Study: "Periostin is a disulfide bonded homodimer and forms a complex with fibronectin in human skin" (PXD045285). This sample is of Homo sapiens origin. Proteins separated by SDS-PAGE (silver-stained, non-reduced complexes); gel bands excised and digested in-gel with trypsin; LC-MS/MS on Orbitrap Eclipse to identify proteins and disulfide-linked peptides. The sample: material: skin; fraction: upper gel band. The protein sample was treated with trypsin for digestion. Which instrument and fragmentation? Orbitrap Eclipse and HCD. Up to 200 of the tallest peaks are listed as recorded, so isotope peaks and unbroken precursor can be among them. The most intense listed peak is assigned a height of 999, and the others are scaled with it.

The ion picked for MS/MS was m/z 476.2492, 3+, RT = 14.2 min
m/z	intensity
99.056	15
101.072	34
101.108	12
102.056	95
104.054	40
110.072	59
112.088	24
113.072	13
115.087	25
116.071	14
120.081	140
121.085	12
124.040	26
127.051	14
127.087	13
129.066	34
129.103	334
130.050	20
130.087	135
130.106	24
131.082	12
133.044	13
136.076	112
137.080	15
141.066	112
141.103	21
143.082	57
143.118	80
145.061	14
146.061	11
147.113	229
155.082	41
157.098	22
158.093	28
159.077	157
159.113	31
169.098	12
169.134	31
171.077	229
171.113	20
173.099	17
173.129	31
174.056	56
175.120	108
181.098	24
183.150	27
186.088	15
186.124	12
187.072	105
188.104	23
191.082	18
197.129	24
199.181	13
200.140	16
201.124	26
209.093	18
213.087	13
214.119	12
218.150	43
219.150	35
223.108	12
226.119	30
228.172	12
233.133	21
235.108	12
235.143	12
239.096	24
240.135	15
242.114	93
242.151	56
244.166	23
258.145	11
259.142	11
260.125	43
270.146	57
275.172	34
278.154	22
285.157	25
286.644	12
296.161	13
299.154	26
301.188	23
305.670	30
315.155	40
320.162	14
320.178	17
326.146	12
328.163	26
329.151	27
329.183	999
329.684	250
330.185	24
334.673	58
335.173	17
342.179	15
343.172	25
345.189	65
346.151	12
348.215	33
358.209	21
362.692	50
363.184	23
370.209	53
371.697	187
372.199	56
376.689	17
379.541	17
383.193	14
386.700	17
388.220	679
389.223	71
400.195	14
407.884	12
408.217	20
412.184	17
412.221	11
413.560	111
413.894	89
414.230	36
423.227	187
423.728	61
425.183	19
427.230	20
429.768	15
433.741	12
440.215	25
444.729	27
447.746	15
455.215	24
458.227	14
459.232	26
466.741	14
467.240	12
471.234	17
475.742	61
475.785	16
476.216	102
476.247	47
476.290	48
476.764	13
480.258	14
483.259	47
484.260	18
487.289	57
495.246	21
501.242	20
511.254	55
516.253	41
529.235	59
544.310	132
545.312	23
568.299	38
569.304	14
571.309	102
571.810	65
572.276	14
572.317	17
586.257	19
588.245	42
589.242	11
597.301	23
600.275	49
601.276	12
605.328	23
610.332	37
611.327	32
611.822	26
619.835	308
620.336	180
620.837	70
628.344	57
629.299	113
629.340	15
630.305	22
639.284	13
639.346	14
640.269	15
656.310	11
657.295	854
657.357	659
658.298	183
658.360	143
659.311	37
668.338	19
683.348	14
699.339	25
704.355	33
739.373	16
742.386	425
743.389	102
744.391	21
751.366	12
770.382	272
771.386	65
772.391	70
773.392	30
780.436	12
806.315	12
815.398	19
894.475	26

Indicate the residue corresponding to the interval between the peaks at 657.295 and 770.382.
That is a gap of 113.087, so it matches leucine or isoleucine (L/I) (residue mass 113.084).

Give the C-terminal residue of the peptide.
K, that is, lysine.

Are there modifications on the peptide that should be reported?
Yes, it is modified: oxidation on P9 and oxidation on P12.

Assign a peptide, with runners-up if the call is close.
GERGEAGIP[+15.9949]GVP[+15.9949]GAK
Match probability: 90%

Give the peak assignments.
y1 (147.113) | y2 (218.150) | y3 (275.172) | y4 (388.220) | y5 (487.289) | y6 (544.310) | y7 (657.357) | y7²⁺ (329.183) | y13³⁺ (414.230) | b2 (187.072) | b3 (343.172) | b4 (400.195) | b5 (529.235) | b6 (600.275) | b7 (657.295) | b7²⁺ (329.151) | b8 (770.382) | y1-H2O (129.103) | y1-NH3 (130.087) | y2-H2O (200.140) | y2-NH3 (201.124) | y3-NH3 (258.145) | y4-H2O (370.209) | b3-NH3 (326.146) | b7-H2O (639.284) | b7-NH3 (640.269) | b8-H2O²⁺ (376.689) | b11-H2O²⁺ (511.254) | a2 (159.077) | a4 (372.199) | a5 (501.242) | a6 (572.276) | a7 (629.299) | a8 (742.386) | parent³⁺ (476.247) | int(AG-CO) (101.072) | int(AG) (129.066) | int(P[+15.9949]G-CO) (143.082) | int(GI-CO) (143.118) | int(GV) (157.098) | int(P[+15.9949]G) (171.077) | int(GI) (171.113) | int(P[+15.9949]GA) (242.114) | int(AGI) (242.151) | int(P[+15.9949]GV) (270.146) | int(P[+15.9949]GVP[+15.9949]) (383.193) | int(P[+15.9949]GVP[+15.9949]G) (440.215) | imm K (101.108) | imm E (102.056) | imm R-NH3 (112.088) | y1-H2O 13C (130.106) | y7²⁺ 13C (329.684) | y7²⁺ 13C2 (330.185) | y4 13C (389.223) | y6 13C (545.312) | b6 13C (601.276) | a7 13C (630.305) | b7 13C (658.298) | y7 13C (658.360) | a8 13C (743.389) | a8 13C2 (744.391) | b8 13C (771.386)